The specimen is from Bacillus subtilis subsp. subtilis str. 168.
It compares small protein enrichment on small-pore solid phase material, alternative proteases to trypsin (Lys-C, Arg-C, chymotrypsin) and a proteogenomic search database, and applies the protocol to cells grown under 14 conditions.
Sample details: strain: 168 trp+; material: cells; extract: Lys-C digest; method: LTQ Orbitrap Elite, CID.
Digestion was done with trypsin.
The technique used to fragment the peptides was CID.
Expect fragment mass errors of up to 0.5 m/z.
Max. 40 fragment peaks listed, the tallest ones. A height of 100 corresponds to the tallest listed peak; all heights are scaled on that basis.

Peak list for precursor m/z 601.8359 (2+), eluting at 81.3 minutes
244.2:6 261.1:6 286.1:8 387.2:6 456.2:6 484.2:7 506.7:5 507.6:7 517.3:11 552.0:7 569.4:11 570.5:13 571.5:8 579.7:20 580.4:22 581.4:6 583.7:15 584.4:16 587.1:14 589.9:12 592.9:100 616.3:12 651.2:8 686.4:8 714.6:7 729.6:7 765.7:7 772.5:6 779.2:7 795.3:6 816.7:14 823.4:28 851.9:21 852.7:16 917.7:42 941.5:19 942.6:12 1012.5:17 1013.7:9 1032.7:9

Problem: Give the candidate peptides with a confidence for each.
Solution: {"(+57.02)-IDTSLVQIEK": "85%"}

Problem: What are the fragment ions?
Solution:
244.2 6 unassigned
261.1 6 unassigned
286.1 8 b2
387.2 6 b3
456.2 6 b4-H2O
484.2 7 unassigned
506.7 5 unassigned
507.6 7 unassigned
517.3 11 y4
552.0 7 unassigned
569.4 11 b5-H2O
570.5 13 unassigned
571.5 8 unassigned
579.7 20 unassigned
580.4 22 unassigned
581.4 6 unassigned
583.7 15 unassigned
584.4 16 unassigned
587.1 14 b5
589.9 12 unassigned
592.9 100 p-H2O(2+)
616.3 12 y5
651.2 8 unassigned
686.4 8 b6
714.6 7 unassigned
729.6 7 y6
765.7 7 unassigned
772.5 6 unassigned
779.2 7 unassigned
795.3 6 unassigned
816.7 14 y7
823.4 28 unassigned
851.9 21 unassigned
852.7 16 unassigned
917.7 42 y8
941.5 19 unassigned
942.6 12 unassigned
1012.5 17 unassigned
1013.7 9 unassigned
1032.7 9 y9

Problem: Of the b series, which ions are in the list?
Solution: b2, b3, b5 and b6.

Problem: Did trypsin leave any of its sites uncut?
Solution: No, none.

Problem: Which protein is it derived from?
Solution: Heme-based aerotactic transducer HemAT (hemAT, O07621), residues 265 to 274.